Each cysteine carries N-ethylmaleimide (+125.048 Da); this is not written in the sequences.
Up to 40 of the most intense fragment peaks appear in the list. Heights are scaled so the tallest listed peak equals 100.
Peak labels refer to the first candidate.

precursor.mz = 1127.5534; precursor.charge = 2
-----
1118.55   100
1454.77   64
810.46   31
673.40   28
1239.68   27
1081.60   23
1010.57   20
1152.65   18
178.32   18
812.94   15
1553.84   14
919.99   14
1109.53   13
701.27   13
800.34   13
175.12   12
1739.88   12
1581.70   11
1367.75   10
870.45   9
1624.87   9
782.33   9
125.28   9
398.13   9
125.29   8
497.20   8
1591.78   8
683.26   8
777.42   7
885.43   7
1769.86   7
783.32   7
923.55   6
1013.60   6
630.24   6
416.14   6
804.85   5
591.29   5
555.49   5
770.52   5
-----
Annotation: {"y1 +R": 175.12, "y6": 673.40, "y7 +H": 810.46, "y8 +I": 923.55, "y9 +S": 1010.57, "y10 +A": 1081.60, "y11 +A": 1152.65, "y12 +S": 1239.68, "y13 +Q": 1367.75, "y14 +S": 1454.77, "y15 +V": 1553.84, "y15^2+": 777.42, "y16 +A": 1624.87, "y16^2+": 812.94, "y17 +D": 1739.88, "y17^2+": 870.45, "y18^2+ +V": 919.99, "b4": 416.14, "b6 +VD": 630.24, "b7 +A": 701.27, "b8 +V": 800.34, "b16": 1581.70, "b4-H2O": 398.13, "b5-H2O": 497.20, "b7-H2O": 683.26, "b8-H2O": 782.33, "b8-NH3": 783.32, "precursor-H2O^2+": 1118.55}
Potential peptides:
1. EGNDVDAVSQSAASIHGQTLVR | 0.99
PTMs: none
Formula: C92H152N30O36
Calculated mass: 2253.0986 Da
Error: -2.8 ppm
Share of listed intensity explained: 84%
Cleavages seen: 14 of 21
Neutral mass: 2253.092 Da
Specificity: one end was not made by the enzyme
Order not fixed by the main ion series: E1-D4, G17-V21

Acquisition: Species in the dataset: Yarrowia lipolytica and Rhodotorula toruloides. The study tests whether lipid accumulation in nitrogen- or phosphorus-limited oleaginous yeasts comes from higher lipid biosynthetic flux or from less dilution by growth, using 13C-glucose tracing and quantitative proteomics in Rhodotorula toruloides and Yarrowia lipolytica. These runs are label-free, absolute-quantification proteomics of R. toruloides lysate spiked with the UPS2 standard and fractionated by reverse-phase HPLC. Proteins were proteolysed with trypsin. Fragmentation: HCD.